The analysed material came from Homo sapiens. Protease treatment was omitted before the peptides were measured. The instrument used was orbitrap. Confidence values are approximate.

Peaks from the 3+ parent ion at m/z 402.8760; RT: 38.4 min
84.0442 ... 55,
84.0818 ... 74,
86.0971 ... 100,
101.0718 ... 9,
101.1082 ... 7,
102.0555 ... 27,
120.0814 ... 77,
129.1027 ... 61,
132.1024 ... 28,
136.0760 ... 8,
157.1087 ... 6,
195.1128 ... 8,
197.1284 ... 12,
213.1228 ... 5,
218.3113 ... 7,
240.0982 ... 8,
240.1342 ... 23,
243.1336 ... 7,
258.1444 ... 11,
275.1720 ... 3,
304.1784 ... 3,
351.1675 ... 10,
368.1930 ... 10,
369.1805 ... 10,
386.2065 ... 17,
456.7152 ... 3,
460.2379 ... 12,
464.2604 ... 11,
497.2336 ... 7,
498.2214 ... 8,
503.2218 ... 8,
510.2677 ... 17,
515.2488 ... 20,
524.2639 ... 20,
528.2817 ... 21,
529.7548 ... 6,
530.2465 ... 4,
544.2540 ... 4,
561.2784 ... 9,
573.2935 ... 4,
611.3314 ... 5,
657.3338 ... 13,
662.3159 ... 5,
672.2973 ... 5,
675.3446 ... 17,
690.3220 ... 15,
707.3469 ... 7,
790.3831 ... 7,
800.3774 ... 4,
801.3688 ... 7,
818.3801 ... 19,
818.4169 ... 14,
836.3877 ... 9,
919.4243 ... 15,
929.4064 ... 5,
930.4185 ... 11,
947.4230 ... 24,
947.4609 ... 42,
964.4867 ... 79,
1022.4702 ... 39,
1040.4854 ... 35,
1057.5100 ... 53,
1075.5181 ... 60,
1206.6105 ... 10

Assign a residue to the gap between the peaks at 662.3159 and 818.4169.
The interval measures 156.1010 and matches arginine (R), residue mass 156.1011.

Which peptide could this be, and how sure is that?
KEQEFREQI
Estimated confidence: firm

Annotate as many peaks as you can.
Imm-E-H2O 84.0442
Imm-K-NH3 84.0818
Imm-L/I 86.0971
Imm-Q 101.0718
a1 101.1082
Imm-E 102.0555
Imm-F 120.0814
y1 132.1024
b2-H2O 240.1342
y2-NH3 243.1336
b2 258.1444
int. FR 304.1784
b3-H2O 368.1930
b3-NH3 369.1805
b3 386.2065
b4-H2O 497.2336
b4-NH3 498.2214
b4 515.2488
y4-NH3 528.2817
b8-NH3²⁺ 529.7548
int. QEFR 561.2784
b5 662.3159
y5-NH3 675.3446
b6 818.4169
b7 947.4609
b8-H2O 1057.5100
b8 1075.5181
prec 1206.6105

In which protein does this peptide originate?
Golgin subfamily A member 4 (GOLGA4, Q13439), residues 2125 to 2133.

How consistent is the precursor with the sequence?
m/z calculated: 402.8753. Resulting error: +1.8 ppm.

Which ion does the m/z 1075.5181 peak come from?
m/z: 1075.5181 | Ion: b8 | Description: the first 8 residues (KEQEFREQ), charge 1+

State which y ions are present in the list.
y1.